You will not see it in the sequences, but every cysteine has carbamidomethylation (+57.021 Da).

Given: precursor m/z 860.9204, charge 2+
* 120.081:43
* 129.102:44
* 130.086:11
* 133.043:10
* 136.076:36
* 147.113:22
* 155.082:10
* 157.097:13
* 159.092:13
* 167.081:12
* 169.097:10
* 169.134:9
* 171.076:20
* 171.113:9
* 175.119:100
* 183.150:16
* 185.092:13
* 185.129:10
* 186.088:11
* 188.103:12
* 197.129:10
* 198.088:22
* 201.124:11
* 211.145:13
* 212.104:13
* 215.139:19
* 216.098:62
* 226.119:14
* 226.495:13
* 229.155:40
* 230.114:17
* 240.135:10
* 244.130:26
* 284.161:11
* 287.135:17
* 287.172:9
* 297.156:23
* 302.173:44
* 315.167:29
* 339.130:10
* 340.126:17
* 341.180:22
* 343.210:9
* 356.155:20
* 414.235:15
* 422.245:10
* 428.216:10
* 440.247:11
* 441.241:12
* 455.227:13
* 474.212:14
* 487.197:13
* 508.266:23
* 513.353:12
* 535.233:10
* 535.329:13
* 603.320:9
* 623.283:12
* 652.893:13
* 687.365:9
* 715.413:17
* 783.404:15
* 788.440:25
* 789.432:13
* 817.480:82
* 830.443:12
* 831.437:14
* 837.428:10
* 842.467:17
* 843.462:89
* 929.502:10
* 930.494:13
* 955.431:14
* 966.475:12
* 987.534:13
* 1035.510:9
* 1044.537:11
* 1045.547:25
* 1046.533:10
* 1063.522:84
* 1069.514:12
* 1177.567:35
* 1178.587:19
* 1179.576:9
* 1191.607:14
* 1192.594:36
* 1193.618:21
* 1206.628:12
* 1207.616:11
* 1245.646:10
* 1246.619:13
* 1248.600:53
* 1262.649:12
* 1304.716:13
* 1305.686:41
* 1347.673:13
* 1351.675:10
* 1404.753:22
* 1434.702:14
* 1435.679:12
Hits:
* TNASVANPETLDWFR - 0.99
PTMs: none
Elemental formula: C76H113N21O25
Calculated monoisotopic mass: 1719.8216 Da
Backbone bonds with an ion: 10 of 14
Precursor neutral mass: 1719.826 Da
Assigned peaks: 175.119 y1, 508.266 y3, 837.428 y6, 966.475 y7, 1063.522 y8, 1177.567 y9, 1248.600 y10, 1347.673 y11, 1434.702 y12, 216.098 b2, 287.135 b3, 198.088 b2-H2O, 356.155 b4-H2O, 455.227 b5-H2O, 188.103 a2, 120.081 F immonium, 159.092 W immonium

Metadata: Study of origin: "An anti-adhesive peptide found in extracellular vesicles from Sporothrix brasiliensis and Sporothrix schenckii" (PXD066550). The biological material was derived from Sporothrix sp. Digestion: trypsin. Acquired on Orbitrap Exploris 480 with HCD.